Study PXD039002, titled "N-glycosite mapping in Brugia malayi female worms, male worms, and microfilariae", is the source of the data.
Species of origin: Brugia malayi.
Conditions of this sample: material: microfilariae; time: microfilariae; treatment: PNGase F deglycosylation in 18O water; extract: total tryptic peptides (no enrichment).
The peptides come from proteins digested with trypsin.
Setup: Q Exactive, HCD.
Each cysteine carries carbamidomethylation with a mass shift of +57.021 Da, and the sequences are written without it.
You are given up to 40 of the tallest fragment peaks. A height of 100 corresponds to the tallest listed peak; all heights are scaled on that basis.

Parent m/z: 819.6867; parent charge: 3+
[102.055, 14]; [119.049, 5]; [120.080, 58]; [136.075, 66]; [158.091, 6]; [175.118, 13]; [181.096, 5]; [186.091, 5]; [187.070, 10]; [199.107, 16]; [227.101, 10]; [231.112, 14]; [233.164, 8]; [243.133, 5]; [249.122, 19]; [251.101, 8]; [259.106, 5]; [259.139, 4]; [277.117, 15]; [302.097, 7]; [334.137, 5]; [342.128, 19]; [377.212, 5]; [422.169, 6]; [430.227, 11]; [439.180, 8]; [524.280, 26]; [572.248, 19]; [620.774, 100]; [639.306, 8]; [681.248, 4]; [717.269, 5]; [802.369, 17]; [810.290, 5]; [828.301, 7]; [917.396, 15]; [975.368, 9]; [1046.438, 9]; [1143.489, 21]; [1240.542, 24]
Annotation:
ion	m/z
y1	175.118
y3	377.212
y4	524.280
y5	639.306
y6	802.369
y7	917.396
y8	1046.438
y9	1143.489
y9^2	572.248
y10	1240.542
y10^2	620.774
b2	277.117
b7	828.301
b8	975.368
y1-NH3	158.091
y2-NH3	259.139
b2-H2O	259.106
b3-H2O	422.169
b6-H2O	681.248
b7-H2O	810.290
a1	102.055
a2	249.122
int GE	187.070
int EP-CO	199.107
int EP	227.101
int IE	243.133
int YS	251.101
int DGE	302.097
int GEF	334.137
int PED	342.128
int PPED	439.180
int PPEDYD	717.269
imm. F	120.080
imm. Y	136.075
Possible identities: {"EFYSDGEFIEPPEDYDFTTR": "99%"}
Theoretical neutral mass: 2456.0332 Da
Precursor mass error: +2.1 ppm
Intensity explained: 92%
Measured neutral mass: 2456.038 Da